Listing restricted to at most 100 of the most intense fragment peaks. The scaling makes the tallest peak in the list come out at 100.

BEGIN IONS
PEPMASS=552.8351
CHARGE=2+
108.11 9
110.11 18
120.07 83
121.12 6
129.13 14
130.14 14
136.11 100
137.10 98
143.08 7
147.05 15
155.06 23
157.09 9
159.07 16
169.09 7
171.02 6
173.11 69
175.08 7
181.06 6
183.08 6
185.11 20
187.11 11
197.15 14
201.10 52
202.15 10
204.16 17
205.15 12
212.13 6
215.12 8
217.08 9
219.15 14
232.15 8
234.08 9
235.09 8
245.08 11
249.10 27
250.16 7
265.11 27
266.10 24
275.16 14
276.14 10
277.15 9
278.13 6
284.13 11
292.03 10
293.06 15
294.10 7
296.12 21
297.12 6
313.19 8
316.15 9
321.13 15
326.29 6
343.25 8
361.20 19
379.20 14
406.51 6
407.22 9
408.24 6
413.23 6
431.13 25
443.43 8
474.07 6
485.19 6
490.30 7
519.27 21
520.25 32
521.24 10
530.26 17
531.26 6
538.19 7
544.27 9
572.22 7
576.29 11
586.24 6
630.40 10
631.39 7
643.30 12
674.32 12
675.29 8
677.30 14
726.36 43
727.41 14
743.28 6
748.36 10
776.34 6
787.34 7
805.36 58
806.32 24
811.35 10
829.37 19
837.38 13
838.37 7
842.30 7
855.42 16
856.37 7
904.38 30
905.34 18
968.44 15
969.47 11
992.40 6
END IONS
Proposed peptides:
* K[Label:13C(6)15N(2)]LEPVVFEK[Label:13C(6)15N(2)] (prob. 0.99)
Modifications: a heavy SILAC label on K1 and a heavy SILAC label on K9
Molecular formula: C40[13C]12H85N7[15N]4O14
Calculated mass: 1103.6561 Da
Error: -0.4 ppm
Intensity explained: 22%
Taxon: Homo sapiens
Observed mass: 1103.656 Da
Interpreted peaks: 120.07 = immonium F; 726.36 = y6; 431.13 = y3; 155.06 = y1; 361.20 = b3-H2O; 530.26 = y4; 855.42 = y7; 968.44 = y8; 379.20 = b3; 727.41 = y6 iso1; 837.38 = y7-H2O; 674.32 = b6; 969.47 = y8 iso1; 284.13 = y2; 232.15 = b2-H2O; 250.16 = b2; 856.37 = y7 iso1; 531.26 = y4 iso1; 413.23 = y3-H2O

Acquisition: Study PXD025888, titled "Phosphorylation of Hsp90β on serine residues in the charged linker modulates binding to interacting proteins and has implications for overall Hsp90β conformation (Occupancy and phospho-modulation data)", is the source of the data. The sample was prepared from Homo sapiens. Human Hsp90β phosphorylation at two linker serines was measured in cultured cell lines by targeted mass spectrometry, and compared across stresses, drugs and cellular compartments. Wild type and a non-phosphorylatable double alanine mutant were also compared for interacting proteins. The instrument in this experiment was Orbitrap Fusion. MS2 resolution: low (0.5 m/z tolerance).